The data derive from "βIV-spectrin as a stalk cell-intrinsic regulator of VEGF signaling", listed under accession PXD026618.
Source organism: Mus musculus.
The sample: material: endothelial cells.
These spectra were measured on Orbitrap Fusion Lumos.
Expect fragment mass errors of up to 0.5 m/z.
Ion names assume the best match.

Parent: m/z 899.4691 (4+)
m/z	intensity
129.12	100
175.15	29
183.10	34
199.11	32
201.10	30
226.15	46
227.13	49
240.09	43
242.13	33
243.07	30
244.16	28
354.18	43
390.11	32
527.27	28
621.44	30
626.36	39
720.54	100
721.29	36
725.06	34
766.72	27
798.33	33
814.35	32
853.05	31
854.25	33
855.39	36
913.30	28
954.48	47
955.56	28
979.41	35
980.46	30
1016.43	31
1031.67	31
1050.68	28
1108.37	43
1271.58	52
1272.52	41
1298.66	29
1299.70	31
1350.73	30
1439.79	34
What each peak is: none
Potential peptides: no peptide assigned